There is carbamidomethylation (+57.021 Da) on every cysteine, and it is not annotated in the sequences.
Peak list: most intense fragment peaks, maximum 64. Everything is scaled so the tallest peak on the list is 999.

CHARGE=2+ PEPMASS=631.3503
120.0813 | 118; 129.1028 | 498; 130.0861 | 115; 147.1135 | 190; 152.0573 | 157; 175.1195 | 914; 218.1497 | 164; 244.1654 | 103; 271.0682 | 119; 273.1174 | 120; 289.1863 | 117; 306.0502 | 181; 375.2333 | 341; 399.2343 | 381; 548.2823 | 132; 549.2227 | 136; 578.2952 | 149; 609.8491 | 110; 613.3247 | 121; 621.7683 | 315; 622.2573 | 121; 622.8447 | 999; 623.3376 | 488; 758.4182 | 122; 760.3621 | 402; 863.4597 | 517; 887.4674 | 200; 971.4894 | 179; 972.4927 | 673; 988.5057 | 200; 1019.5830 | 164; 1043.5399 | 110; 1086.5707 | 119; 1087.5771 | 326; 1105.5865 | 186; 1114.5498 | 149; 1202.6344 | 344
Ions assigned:
* 175.12 = y1
* 375.23 = y3
* 863.46 = y7
* 1105.59 = y9
* 399.23 = b3
* 758.42 = b6
* 887.47 = b7
* 988.51 = b8
* 1087.58 = b9
* 971.49 = b8-NH3
Match: RLEPVYETVR
Match probability: 99%
Not ruled out: -
PTMs: none; Chemical formula: C56H92N16O17; Matched intensity: 34%; Bond coverage: 6 of 9; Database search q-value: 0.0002; Protein: Uroporphyrinogen decarboxylase (hemE, Q57AJ2); Measured neutral mass: 1260.686 Da

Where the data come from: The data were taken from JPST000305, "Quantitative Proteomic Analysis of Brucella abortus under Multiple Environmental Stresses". Species sampled: Brucella abortus. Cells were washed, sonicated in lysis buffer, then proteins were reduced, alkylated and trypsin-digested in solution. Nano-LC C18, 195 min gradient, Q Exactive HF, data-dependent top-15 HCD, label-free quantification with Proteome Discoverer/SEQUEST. Conditions of this sample: strain: 104-M; material: cells. Protein cleavage by trypsin.